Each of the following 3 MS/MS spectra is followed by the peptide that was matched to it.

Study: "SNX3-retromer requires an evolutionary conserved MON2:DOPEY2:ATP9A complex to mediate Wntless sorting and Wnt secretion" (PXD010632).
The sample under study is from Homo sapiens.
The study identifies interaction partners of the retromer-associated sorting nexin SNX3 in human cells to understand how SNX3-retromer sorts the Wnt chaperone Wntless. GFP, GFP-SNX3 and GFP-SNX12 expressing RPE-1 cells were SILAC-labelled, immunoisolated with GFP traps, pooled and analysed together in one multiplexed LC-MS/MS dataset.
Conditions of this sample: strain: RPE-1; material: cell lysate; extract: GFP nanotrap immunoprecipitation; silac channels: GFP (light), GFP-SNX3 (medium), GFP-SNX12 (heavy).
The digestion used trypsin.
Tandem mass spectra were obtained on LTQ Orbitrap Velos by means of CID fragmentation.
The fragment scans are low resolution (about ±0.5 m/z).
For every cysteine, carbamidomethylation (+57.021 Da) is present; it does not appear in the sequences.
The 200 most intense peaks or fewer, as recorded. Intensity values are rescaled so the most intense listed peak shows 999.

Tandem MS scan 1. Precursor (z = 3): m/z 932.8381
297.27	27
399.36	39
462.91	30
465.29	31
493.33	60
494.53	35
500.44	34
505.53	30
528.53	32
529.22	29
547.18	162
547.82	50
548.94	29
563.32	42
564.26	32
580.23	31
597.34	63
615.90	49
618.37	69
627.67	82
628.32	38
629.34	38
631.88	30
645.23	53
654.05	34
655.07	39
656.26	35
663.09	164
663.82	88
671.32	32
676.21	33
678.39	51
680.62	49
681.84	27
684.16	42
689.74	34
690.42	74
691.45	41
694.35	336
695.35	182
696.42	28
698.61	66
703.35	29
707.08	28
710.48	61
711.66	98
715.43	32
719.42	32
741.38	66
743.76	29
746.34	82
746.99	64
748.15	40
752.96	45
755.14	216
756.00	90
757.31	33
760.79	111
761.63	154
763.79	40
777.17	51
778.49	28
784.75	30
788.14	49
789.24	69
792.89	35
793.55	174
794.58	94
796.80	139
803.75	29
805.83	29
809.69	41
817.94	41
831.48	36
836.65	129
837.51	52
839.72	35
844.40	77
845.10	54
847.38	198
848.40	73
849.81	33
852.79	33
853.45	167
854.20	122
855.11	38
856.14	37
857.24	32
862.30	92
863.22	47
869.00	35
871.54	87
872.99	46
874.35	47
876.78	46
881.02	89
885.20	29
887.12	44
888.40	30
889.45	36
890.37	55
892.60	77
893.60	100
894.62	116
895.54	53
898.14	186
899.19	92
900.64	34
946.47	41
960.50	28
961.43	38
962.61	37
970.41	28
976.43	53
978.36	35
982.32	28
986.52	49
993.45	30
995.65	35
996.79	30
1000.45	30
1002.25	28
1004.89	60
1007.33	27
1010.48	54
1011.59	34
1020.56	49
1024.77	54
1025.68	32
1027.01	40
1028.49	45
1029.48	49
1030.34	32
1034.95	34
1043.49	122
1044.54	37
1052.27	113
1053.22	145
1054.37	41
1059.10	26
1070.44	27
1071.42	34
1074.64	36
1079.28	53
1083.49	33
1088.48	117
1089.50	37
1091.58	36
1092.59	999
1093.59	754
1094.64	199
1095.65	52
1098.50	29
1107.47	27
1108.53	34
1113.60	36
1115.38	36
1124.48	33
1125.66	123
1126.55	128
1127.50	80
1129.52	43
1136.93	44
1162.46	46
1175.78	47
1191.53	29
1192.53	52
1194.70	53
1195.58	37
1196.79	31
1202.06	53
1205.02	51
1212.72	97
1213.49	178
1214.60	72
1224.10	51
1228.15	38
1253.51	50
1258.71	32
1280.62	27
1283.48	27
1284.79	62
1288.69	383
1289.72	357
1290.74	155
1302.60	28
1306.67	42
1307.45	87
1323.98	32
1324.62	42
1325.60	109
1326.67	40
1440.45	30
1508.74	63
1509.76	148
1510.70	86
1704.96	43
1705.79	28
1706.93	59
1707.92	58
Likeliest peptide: AIPTVNHSGTFSPQAPVPTTVPVVDVR[+10.0083] (90%)
Mass error: +2.8 ppm | Intensity explained: 32% | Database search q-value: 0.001 | From protein: Serine/threonine-protein kinase N2 (PKN2, Q16513) | Organism: Homo sapiens
Peak assignments:
| m/z | ion |
|---|---|
| 597.34 | y5 |
| 694.35 | y6 |
| 793.55 | y7 |
| 894.62 | y8 |
| 995.65 | y9 |
| 1092.59 | y10 |
| 1288.69 | y12 |
| 836.65 | y16++ |
| 871.54 | y25+++ |
| 1125.66 | b11 |
| 1212.72 | b12 |
| 1508.74 | b15 |
| 755.14 | b15++ |
| 1052.27 | b21++ |
| 746.34 | b15-NH3++ or b15-H2O++ |
| 1043.49 | b21-NH3++ or b21-H2O++ |
| 695.35 | y6 isotope |
| 794.58 | y7 isotope |
| 895.54 | y8 isotope |
| 1093.59 | y10 isotope |
| 1289.72 | y12 isotope |

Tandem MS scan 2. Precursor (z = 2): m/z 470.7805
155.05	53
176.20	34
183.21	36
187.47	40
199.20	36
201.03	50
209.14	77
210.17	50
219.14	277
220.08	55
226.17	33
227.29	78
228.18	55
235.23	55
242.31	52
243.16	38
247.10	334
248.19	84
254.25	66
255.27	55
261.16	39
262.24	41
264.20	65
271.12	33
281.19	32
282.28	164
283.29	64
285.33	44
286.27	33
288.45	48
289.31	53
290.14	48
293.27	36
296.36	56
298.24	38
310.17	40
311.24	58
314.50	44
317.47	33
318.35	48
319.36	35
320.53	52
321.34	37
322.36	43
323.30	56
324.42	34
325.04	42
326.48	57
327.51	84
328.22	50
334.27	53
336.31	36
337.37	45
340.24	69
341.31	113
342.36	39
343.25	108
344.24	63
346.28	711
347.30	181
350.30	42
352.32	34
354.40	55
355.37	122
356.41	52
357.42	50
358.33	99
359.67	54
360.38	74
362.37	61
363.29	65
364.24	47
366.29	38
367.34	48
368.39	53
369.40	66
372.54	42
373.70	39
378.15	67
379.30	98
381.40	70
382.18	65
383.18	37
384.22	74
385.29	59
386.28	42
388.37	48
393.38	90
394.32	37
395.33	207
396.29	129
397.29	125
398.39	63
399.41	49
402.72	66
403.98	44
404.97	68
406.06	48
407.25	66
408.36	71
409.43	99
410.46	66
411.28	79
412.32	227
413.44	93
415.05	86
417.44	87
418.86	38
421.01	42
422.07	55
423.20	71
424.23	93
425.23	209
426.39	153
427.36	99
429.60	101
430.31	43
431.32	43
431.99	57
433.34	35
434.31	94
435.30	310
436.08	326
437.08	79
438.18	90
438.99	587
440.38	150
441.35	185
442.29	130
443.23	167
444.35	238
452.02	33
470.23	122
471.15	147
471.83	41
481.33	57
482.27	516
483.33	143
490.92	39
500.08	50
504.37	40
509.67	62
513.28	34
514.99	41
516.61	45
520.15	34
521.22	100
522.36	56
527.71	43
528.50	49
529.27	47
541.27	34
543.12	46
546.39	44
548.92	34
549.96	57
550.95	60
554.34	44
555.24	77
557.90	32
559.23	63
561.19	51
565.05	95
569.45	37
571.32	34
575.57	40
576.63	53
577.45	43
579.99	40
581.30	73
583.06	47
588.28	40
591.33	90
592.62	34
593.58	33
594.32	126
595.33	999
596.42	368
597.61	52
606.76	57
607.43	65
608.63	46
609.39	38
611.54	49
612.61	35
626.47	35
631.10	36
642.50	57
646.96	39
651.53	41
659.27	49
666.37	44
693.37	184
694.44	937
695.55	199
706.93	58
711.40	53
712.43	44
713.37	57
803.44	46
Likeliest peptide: M[+15.9949]VVLSLPR[+10.0083] (99%)
Mass error: +1.4 ppm | Intensity explained: 28% | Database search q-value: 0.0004 | From protein: Cytoplasmic dynein 1 heavy chain 1 (DYNC1H1, Q14204) | Organism: Homo sapiens
Peak assignments:
| m/z | ion |
|---|---|
| 282.28 | y2 |
| 395.33 | y3 |
| 482.27 | y4 |
| 595.33 | y5 |
| 694.44 | y6 |
| 247.10 | b2 |
| 346.28 | b3 |
| 441.35 | b4-H2O |
| 219.14 | a2 |
| 483.33 | y4 isotope |
| 596.42 | y5 isotope |
| 695.55 | y6 isotope |

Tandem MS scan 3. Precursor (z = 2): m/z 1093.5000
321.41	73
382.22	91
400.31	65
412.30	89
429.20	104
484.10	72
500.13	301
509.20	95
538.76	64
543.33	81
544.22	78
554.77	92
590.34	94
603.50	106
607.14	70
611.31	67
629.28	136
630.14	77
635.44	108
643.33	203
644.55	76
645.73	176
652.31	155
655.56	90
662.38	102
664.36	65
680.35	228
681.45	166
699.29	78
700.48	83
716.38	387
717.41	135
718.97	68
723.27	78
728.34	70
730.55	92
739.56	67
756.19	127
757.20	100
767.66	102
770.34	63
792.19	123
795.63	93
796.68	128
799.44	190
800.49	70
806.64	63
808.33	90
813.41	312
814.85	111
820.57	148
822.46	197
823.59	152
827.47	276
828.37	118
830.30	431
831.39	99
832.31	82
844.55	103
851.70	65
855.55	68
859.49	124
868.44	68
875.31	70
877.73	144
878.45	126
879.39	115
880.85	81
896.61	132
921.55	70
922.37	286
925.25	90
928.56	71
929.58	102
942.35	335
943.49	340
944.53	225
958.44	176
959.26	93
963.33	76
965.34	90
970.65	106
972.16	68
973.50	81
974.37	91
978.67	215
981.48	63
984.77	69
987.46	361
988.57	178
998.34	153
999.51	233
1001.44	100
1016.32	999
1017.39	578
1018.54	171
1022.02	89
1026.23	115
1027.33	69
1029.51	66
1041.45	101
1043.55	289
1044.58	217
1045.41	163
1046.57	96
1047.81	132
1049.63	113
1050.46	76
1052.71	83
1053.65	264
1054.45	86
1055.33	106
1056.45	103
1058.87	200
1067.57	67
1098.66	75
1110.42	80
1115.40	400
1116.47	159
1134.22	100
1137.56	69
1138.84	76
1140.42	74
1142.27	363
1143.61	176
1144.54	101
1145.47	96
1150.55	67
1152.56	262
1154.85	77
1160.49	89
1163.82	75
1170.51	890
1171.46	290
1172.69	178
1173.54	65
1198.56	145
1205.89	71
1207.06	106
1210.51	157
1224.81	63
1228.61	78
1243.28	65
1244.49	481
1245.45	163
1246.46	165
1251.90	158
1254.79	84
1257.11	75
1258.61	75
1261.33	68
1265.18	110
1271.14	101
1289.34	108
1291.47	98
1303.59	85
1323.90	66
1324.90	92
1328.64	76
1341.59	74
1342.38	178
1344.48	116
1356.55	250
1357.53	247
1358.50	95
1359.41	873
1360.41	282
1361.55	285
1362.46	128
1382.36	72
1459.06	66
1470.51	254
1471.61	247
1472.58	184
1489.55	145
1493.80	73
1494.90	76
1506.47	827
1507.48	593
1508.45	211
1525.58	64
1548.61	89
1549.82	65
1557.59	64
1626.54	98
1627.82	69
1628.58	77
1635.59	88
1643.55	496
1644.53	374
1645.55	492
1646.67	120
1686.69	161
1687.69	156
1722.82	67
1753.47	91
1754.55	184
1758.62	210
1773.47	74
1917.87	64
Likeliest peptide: VLMAQHFDEVWNSEACNK[+8.0142] (99%)
Mass error: +1.9 ppm | Intensity explained: 43% | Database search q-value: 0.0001 | From protein: ATP-dependent DNA helicase Q1 (RECQL, P46063) | Organism: Homo sapiens
Peak assignments:
| m/z | ion |
|---|---|
| 429.20 | y3 |
| 500.13 | y4 |
| 629.28 | y5 |
| 716.38 | y6 |
| 830.30 | y7 |
| 1016.32 | y8 |
| 1115.40 | y9 |
| 1244.49 | y10 |
| 1359.41 | y11 |
| 1506.47 | y12 |
| 1643.55 | y13 |
| 822.46 | y13++ |
| 987.46 | y16++ |
| 543.33 | b5 |
| 827.47 | b7 |
| 942.35 | b8 |
| 1170.51 | b10 |
| 1356.55 | b11 |
| 1470.51 | b12 |
| 1557.59 | b13 |
| 1686.69 | b14 |
| 1917.87 | b16 |
| 699.29 | y6-NH3 |
| 998.34 | y8-H2O |
| 1489.55 | y12-NH3 |
| 1626.54 | y13-NH3 |
| 925.25 | b8-NH3 |
| 1152.56 | b10-H2O |
| 652.31 | a6 |
| 799.44 | a7 |
| 1328.64 | a11 |
| 680.35 | b6 or y11++ |
| 717.41 | y6 isotope |
| 828.37 | b7 isotope |
| 831.39 | y7 isotope |
| 1017.39 | y8 isotope |
| 1116.47 | y9 isotope |
| 1171.46 | b10 isotope |
| 1245.45 | y10 isotope |
| 1357.53 | b11 isotope |
| 1360.41 | y11 isotope |
| 1471.61 | b12 isotope |
| 1507.48 | y12 isotope |
| 1644.53 | y13 isotope |
| 1687.69 | b14 isotope |